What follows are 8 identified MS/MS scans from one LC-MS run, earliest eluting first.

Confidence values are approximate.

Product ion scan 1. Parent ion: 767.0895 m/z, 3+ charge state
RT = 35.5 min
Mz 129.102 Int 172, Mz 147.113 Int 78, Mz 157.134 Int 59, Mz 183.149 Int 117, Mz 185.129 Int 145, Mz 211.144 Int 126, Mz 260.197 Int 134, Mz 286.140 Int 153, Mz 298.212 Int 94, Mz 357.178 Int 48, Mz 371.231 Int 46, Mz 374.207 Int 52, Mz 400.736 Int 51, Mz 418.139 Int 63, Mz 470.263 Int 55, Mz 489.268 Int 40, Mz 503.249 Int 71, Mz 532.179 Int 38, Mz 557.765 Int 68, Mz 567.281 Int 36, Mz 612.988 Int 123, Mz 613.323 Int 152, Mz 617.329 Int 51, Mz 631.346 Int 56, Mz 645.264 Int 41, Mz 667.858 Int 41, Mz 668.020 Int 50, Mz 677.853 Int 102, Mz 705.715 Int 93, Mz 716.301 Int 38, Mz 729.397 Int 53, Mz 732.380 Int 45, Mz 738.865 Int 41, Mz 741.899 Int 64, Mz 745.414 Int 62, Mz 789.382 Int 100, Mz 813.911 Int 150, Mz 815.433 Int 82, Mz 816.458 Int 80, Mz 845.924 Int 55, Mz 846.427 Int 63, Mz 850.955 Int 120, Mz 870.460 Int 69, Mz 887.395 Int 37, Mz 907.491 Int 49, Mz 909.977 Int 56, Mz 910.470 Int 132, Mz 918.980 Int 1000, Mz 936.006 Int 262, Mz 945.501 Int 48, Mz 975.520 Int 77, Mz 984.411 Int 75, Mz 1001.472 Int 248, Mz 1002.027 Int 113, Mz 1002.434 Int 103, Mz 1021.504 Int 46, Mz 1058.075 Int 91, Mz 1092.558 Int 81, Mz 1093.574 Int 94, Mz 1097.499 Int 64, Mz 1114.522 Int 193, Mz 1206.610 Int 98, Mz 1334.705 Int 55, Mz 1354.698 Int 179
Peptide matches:
* IALMGLAFKPNIDDLRESPAK, probability 99%
Annotation:
y1-H2O: 129.10
y1: 147.11
a2: 157.13
b2: 185.13
b3: 298.21
y7++: 400.74
y18+++: 668.02
y12++: 677.85
y19+++: 705.72
y20+++: 729.40
y13++: 741.90
y14++: 815.43
y15++: 850.96
y16++: 907.49
y17++: 936.01
y19++: 1058.08
y12: 1354.70

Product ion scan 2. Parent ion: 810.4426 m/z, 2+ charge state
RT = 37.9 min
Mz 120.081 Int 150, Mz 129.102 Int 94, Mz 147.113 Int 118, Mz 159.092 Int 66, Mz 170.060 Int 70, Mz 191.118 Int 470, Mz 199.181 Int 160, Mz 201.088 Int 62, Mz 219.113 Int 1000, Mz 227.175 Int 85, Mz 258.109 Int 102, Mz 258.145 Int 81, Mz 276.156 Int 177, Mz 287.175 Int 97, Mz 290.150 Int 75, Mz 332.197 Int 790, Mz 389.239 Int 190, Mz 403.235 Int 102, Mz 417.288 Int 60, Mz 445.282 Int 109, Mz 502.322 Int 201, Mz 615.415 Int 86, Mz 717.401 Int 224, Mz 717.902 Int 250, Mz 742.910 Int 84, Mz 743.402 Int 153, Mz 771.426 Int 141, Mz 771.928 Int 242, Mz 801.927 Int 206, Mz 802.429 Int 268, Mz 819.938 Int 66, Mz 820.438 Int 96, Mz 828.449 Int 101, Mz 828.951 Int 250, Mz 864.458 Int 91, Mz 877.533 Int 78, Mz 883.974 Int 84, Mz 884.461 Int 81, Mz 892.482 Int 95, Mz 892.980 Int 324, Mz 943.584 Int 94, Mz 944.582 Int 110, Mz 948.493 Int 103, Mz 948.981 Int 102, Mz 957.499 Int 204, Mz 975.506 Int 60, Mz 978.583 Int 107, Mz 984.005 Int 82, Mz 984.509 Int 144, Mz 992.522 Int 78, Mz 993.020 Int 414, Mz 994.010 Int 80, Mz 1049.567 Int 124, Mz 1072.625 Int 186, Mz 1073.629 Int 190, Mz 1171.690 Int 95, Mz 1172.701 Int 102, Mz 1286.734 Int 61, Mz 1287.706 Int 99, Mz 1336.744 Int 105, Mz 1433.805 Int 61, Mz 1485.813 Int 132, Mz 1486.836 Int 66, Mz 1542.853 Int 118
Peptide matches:
* WPGGMLTNFVTIRK, probability 90%
Annotation:
Imm-F: 120.08
y1-H2O: 129.10
y1: 147.11
Imm-W: 159.09
y13++: 717.40
y13++ iso1: 717.90
prec-NH3++: 801.93
prec-NH3++ iso1: 802.43
y7: 877.53
y8: 978.58
y12: 1336.74
y13: 1433.81

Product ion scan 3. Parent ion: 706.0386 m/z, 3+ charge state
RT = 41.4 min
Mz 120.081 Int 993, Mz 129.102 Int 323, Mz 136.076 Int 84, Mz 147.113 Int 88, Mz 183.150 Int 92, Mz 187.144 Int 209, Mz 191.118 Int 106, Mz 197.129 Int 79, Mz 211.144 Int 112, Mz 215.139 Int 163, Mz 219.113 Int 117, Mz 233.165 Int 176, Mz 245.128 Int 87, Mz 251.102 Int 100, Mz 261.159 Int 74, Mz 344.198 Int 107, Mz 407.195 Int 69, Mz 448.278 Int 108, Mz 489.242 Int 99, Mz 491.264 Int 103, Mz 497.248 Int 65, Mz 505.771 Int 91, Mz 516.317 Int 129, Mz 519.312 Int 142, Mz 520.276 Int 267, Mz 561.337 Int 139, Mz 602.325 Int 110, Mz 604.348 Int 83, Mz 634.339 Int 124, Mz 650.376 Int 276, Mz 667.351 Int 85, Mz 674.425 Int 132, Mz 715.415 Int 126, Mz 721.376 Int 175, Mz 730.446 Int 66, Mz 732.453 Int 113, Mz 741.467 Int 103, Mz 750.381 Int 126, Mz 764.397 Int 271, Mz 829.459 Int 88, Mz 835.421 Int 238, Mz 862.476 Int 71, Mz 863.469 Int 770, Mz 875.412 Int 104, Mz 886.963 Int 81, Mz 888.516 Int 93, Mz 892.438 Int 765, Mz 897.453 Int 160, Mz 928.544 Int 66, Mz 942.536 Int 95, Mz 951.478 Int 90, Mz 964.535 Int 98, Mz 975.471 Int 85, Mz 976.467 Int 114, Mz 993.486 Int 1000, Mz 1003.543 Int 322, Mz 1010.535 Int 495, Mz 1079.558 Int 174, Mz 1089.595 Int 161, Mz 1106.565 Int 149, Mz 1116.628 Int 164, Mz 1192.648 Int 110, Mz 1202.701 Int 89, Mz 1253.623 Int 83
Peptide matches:
* DYKIPFVFITGNSDASTIK, probability 99%
Annotation:
Imm-F: 120.08
y1-H2O: 129.10
Imm-Y: 136.08
y1: 147.11
IP-CO internal: 183.15
IT-CO internal: 187.14
IT-H2O internal: 197.13
IP internal: 211.14
IT internal: 215.14
FI-CO internal: 233.17
PF internal: 245.13
a2: 251.10
FI internal: 261.16
PFV internal: 344.20
b3: 407.20
y4: 448.28
PFVF internal: 491.26
y10++: 497.25
b8++: 505.77
y5: 519.31
b4: 520.28
PFVFI internal: 604.35
y6: 634.34
y7: 721.38
y14++: 750.38
b6: 764.40
y8: 835.42
b7: 863.47
y9-NH3: 875.41
y9: 892.44
y10-H2O: 975.47
y10-NH3: 976.47
y10: 993.49
b8: 1010.54
y11: 1106.57
y12: 1253.62
Likely interfering peptide: AFLDTFIIGQER [z=2] - b2 219.11, y4 489.24, y5 602.33, y6 715.42, y7 862.48

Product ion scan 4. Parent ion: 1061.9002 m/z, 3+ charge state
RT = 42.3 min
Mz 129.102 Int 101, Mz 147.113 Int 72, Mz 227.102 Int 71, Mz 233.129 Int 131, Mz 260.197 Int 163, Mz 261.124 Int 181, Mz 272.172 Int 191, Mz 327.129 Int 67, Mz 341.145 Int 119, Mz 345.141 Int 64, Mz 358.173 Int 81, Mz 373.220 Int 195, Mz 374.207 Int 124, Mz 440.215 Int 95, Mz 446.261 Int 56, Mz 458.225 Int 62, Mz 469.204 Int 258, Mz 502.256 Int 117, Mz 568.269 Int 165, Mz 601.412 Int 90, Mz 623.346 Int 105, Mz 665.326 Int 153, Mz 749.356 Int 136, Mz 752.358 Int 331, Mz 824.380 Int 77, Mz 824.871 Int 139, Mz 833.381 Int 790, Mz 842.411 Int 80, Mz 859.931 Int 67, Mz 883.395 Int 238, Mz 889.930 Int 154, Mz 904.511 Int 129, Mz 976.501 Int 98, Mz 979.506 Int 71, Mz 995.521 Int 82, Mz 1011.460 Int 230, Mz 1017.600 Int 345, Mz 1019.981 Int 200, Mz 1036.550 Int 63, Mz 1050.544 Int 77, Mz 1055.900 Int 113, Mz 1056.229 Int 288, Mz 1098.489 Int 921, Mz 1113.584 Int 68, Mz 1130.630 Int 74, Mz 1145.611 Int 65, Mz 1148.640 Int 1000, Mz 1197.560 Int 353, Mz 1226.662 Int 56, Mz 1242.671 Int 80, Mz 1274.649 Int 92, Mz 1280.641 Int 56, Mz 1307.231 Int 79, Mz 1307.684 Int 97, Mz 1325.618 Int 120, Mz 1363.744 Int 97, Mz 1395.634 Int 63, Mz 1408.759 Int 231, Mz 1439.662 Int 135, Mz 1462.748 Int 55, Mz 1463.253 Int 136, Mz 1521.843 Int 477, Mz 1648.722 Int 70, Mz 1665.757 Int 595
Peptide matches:
* EQSIIEGDKIIAQAQATIESEKNAAVADIK, probability 90%
Annotation:
y1-H2O: 129.10
y1: 147.11
y2: 260.20
b3-H2O: 327.13
b3: 345.14
b4-H2O: 440.22
y4: 446.26
b4: 458.23
y19++: 979.51
prec-H2O+++: 1055.90
prec-NH3+++: 1056.23
b10: 1113.58
y11: 1145.61
b11: 1226.66
y24++: 1242.67
y12: 1274.65
y26++: 1363.74
b28++: 1462.75
b28++ iso1: 1463.25

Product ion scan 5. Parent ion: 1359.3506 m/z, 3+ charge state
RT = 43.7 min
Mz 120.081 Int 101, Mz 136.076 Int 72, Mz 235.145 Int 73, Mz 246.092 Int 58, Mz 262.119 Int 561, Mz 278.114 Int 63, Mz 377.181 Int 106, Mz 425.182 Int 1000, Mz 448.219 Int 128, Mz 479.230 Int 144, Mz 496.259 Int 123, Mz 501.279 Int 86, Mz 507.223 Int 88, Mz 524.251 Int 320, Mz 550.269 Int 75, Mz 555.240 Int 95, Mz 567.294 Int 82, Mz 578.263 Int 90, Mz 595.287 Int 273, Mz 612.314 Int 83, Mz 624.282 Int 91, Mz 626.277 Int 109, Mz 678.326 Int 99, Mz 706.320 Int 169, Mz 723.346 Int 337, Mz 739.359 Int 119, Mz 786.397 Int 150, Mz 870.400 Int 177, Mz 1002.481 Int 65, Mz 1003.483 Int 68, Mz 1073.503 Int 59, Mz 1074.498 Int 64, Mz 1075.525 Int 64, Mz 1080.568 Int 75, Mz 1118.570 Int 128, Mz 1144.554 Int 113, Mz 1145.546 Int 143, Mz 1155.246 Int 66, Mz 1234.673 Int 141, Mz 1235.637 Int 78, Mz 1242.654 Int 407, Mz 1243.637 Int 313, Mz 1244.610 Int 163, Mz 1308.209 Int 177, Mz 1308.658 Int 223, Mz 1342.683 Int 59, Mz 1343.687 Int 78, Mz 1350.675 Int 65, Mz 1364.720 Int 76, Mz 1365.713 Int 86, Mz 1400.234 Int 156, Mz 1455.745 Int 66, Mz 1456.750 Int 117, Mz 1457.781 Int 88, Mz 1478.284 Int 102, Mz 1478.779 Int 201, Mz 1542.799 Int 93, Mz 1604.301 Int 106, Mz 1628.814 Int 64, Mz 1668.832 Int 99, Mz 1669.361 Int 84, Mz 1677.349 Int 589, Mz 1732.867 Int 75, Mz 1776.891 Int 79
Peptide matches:
* FNYVAQPGDEGVALMPNIGVYDKYSISWGYRPILDK, probability 90%
Annotation:
Imm-F: 120.08
Imm-Y: 136.08
b2: 262.12
NY internal: 278.11
NYV internal: 377.18
b3: 425.18
NYVA internal: 448.22
a4: 496.26
b4-NH3: 507.22
b4: 524.25
PGDEGV internal: 555.24
a5: 567.29
b5-NH3: 578.26
b5: 595.29
b6-NH3: 706.32
b6: 723.35
y18++: 1080.57
y10: 1234.67
y21++: 1242.65
y23++: 1364.72
y24++: 1400.23
y26++: 1478.28
y26++ iso1: 1478.78
y27++: 1542.80
y29++: 1628.81
y30-NH3++: 1668.83
y30++: 1677.35
y31-NH3++: 1732.87
y32++: 1776.89
Likely interfering peptide: NMVTGAAQMDGAILVVAATDGPMPQTR [z=2] - b2 246.09, y4 501.28, y7 786.40, y10 1073.50, y13 1342.68

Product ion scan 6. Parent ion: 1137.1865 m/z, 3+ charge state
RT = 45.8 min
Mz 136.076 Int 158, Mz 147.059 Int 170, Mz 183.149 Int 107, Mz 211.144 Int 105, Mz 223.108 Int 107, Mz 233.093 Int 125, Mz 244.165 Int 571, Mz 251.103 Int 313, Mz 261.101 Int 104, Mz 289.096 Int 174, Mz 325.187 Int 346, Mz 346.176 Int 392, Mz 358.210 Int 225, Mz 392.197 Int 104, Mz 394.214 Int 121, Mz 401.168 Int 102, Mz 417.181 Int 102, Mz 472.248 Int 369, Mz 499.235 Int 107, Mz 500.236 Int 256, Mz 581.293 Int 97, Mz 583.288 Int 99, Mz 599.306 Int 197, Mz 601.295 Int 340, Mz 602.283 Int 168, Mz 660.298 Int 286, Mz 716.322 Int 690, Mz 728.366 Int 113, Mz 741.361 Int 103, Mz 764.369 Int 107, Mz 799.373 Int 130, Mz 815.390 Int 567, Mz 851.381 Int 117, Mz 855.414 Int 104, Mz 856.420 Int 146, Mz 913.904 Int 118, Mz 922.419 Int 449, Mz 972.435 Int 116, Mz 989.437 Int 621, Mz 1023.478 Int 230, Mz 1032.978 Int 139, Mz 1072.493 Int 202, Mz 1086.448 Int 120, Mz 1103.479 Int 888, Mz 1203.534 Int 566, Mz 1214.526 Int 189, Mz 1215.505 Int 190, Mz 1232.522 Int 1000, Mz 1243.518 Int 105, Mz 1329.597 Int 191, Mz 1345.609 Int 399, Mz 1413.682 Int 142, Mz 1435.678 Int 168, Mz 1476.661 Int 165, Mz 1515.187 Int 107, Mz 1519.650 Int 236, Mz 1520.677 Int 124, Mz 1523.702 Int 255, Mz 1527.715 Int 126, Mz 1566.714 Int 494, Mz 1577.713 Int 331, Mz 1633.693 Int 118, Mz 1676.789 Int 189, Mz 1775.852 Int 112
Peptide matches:
* YSIPFFMHPVSEMPLNC[+71.0371]LENC[+71.0371]VDENNPK, probability 90%
Annotation:
Imm-Y: 136.08
IP-CO internal: 183.15
IP internal: 211.14
a2: 223.11
b2-H2O: 233.09
y2: 244.17
b2: 251.10
NC[+71.0371]-CO internal: 261.10
NC[+71.0371] internal: 289.10
PLN internal: 325.19
b3-H2O: 346.18
y3: 358.21
PFF internal: 392.20
C[+71.0371]LE internal: 417.18
y4: 472.25
PLNC[+71.0371] internal: 499.24
y5-H2O: 583.29
y5: 601.30
PFFMH internal: 660.30
y6: 716.32
PLNC[+71.0371]LE internal: 741.36
y7: 815.39
y15-NH3++: 913.90
y15++: 922.42
y8: 989.44
b8: 1023.48
b17++: 1032.98
y9-NH3: 1086.45
y9: 1103.48
y10-NH3: 1215.51
y10: 1232.52
y11: 1345.61
b12: 1435.68
y12: 1519.65
b13: 1566.71
y13: 1633.69
Likely interfering peptide: VDDGIVVTFDENSGVFFDTAK [z=2] - b5 500.24, y5 581.29, b6 599.31, y6 728.37, y12 1329.60, y13 1476.66, y14 1577.71, y15 1676.79, y16 1775.85

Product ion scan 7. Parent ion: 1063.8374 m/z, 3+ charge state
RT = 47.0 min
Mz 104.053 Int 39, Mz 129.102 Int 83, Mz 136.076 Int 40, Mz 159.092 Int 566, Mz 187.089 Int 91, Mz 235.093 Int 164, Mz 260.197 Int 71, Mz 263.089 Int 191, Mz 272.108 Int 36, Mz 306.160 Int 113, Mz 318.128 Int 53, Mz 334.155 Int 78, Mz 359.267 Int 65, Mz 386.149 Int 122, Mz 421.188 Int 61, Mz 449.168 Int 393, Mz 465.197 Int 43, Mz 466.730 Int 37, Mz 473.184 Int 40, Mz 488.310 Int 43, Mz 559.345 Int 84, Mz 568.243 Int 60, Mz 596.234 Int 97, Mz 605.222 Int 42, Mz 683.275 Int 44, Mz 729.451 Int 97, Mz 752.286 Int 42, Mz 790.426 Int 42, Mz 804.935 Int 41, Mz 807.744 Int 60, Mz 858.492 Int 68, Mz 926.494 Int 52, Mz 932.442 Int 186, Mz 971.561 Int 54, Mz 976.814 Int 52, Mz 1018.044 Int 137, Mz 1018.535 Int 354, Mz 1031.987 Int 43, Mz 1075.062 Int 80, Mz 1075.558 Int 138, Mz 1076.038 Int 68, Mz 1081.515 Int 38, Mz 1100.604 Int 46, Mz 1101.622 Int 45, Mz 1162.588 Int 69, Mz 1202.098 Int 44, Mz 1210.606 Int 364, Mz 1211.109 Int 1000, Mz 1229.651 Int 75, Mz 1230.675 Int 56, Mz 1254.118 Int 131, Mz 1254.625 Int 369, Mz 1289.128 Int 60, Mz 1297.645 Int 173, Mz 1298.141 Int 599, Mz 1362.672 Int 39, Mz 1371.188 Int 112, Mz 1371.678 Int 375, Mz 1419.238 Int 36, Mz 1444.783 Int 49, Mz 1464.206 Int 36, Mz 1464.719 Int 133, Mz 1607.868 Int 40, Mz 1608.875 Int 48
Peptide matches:
* MMWFSSPC[+71.0371]NPSGSVYSKEELEGLAEVLK, probability 90%
Annotation:
Imm-M: 104.05
y1-H2O: 129.10
Imm-Y: 136.08
Imm-W: 159.09
a2: 235.09
y2: 260.20
b2: 263.09
PC[+71.0371] internal: 272.11
WF-CO internal: 306.16
MW internal: 318.13
WF internal: 334.16
y3: 359.27
PC[+71.0371]N internal: 386.15
WFS internal: 421.19
b3: 449.17
MWF internal: 465.20
SPC[+71.0371]N internal: 473.18
y4: 488.31
y5: 559.35
a4: 568.24
b4: 596.23
b5: 683.28
y7: 729.45
b6-H2O: 752.29
y8: 858.49
y9: 971.56
y19++: 1018.04
y20++: 1075.06
y20++ iso1: 1075.56
y10: 1100.60
y22-NH3++: 1202.10
y22++: 1210.61
y22++ iso1: 1211.11
y11: 1229.65
y23++: 1254.12
y23++ iso1: 1254.63
y24-NH3++: 1289.13
y24++: 1297.65
y25-NH3++: 1362.67
y25++: 1371.19
y13: 1444.78
y26++: 1464.21
y14: 1607.87
y14 iso1: 1608.88

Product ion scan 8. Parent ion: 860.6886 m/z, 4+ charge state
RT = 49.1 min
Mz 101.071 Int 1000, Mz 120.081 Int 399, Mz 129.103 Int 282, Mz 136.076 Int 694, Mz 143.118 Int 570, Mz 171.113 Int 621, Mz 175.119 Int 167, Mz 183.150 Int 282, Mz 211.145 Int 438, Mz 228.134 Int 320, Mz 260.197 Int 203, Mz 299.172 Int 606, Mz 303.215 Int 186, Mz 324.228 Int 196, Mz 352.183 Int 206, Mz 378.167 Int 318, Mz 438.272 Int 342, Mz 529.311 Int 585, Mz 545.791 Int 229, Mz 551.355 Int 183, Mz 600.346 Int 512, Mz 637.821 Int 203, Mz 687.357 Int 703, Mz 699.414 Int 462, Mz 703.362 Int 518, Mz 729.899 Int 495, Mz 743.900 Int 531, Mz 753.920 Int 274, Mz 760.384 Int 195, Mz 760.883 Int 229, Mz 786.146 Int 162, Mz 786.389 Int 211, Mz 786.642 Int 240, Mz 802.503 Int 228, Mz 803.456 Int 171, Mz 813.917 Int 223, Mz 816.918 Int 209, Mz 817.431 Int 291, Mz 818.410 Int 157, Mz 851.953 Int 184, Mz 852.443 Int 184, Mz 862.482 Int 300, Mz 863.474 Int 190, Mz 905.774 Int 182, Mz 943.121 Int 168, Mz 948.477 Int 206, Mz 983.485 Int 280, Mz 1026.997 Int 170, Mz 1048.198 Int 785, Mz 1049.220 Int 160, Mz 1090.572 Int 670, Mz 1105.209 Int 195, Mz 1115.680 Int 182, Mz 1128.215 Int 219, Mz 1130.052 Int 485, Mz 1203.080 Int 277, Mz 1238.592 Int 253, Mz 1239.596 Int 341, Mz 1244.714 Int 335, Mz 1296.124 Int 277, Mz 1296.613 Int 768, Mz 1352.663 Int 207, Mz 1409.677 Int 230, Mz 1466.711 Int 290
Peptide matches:
* AVQPLLNIDAFYEAFDIKEGDPMYVAPEKR, probability 99%
Annotation:
Imm-Q: 101.07
Imm-F: 120.08
Imm-Y: 136.08
a2: 143.12
b2: 171.11
y1: 175.12
b3: 299.17
y2: 303.22
PLL internal: 324.23
VQPL internal: 438.27
y4: 529.31
y9++: 545.79
PLLNI internal: 551.36
y5: 600.35
y6: 699.41
y13++: 760.38
y13++ iso1: 760.88
y27++++: 786.15
y14++: 816.92
y7: 862.48
y17++: 983.49
y9: 1090.57
y20++: 1203.08
y21++: 1238.59
y22++: 1296.12
y23++: 1352.66
y24++: 1409.68

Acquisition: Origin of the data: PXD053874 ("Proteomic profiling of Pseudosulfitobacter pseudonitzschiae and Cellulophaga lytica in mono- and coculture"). Species listed for the study: Cellulophaga lytica and Pseudosulfitobacter pseudonitzschiae. The sample: material: cells from agar colonies; medium: RMAR agar (1.2% agar). The protein sample was treated with trypsin for digestion. Measured on Orbitrap Exploris 480 (HCD).